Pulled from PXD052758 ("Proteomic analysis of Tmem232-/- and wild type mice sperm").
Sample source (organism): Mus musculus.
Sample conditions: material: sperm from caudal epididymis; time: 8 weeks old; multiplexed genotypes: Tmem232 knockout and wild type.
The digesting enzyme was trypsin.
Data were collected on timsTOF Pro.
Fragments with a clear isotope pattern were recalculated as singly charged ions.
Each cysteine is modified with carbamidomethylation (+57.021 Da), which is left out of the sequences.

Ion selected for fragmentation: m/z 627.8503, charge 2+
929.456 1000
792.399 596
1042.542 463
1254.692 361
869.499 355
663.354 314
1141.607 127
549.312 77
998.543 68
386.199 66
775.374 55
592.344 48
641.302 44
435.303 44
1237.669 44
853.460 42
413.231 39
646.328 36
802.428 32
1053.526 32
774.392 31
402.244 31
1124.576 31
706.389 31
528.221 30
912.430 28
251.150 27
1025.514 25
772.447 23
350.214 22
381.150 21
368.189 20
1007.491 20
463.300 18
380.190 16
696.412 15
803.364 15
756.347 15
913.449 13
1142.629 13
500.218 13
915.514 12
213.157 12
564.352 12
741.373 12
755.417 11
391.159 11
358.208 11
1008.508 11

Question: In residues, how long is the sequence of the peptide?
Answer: Number of residues: 10.

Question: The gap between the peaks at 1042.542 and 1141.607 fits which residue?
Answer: Between the peaks lies a gap of 99.065, matching valine (V), for which the residue mass is 99.068.

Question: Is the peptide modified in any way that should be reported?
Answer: No reportable modification.

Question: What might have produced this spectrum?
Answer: IVIHENFINR, probability 0.99

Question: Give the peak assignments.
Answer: 929.456 -> y7, 792.399 -> y6, 1042.542 -> y8, 1254.692 -> precursor, 663.354 -> y5, 1141.607 -> y9, 549.312 -> y4, 775.374 -> y6-NH3, 592.344 -> b5, 435.303 -> a4, 853.460 -> b7, 646.328 -> y5-NH3, 774.392 -> y6-H2O, 402.244 -> y3, 1124.576 -> y9-NH3, 706.389 -> b6, 528.221 -> internal HENF, 912.430 -> y7-NH3, 251.150 -> internal IH, 1025.514 -> y8-NH3, 350.214 -> internal VIH, 381.150 -> internal HEN, 463.300 -> b4, 380.190 -> internal IHE, 213.157 -> b2, 564.352 -> a5, 391.159 -> internal ENF

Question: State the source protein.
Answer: Serine protease 46 (Prss46, Q5M8S2), residues 117 to 126.

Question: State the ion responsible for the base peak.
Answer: The peak at m/z 929.456 belongs to y7, i.e. the last 7 residues (HENFINR), charge 1+.

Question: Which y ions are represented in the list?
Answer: y3, y4, y5, y6, y7, y8 and y9.

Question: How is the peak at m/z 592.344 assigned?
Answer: The signal at m/z 592.344 corresponds to b5, namely the first 5 residues (IVIHE), charge 1+.